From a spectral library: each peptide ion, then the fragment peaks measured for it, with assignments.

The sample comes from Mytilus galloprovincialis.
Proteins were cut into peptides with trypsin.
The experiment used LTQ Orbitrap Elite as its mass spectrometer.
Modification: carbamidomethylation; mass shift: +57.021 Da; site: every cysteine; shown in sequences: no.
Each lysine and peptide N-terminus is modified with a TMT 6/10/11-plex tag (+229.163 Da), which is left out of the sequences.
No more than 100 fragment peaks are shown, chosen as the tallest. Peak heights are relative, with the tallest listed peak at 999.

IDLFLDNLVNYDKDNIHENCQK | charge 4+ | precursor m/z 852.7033
101.071[51] <imm Q>
102.055[44] <imm E>
110.071[469] <imm H>
120.081[213] <imm F>
136.075[74] <imm Y>
153.204[32]
158.092[38]
158.136[33]
173.150[33]
175.119[49]
176.159[31]
196.144[109]
200.140[51]
201.124[54] <internal DL-CO>
224.139[42]
229.118[93] <internal DL>
230.077[82] <internal DN>
230.170[617] <whole tag>
233.165[31] <internal LF-CO>
248.181[59]
249.098[34]
253.241[752]
253.254[60]
255.248[50]
257.255[713]
259.261[37]
261.160[33] <internal LF>
261.268[941]
295.176[63]
306.160[50]
315.260[58] <a1>
317.176[48]
343.160[65] <internal LDN>
343.253[100] <b1>
376.275[331] <y1>
437.095[38]
458.281[440] <b2>
463.230[31]
473.292[33] <internal DK>
487.306[40] <y2-NH3>
504.334[186] <y2>
571.365[626] <b3>
587.335[70] <internal KDN>
598.266[37]
604.383[57]
664.365[209] <y3>
672.422[47]
690.438[76] <a4>
703.443[36]
707.273[37]
718.433[909] <b4>
747.983[33]
761.377[83] <y4-NH3>
764.487[34]
778.406[390] <y4>
784.329[175]
789.559[37]
793.980[55]
800.616[45]
822.592[40]
831.519[326] <b5>
834.689[51]
865.422[66]
871.562[40]
872.372[58]
886.110[43]
890.418[74] <y5-NH3>
906.450[39]
907.448[528] <y5>
909.390[38]
915.055[48]
918.420[74]
946.543[999] <b6>
947.346[42]
957.928[44]
979.461[103]
1032.585[72] <a7>
1040.104[42]
1043.577[49]
1044.509[331] <y6>
1060.589[878] <b7>
1062.584[162]
1064.555[61]
1068.530[61] <y13²⁺>
1072.458[45]
1075.529[46]
1092.555[81]
1125.493[211]
1169.553[55]
1172.669[49]
1173.674[212] <b8>
1191.609[66]
1224.558[135]
1229.600[68]
1271.626[61] <y8>
1395.758[49]
1435.629[61]
1541.825[51]
1554.266[56]
1586.797[55]
Confidence: very strong, 99%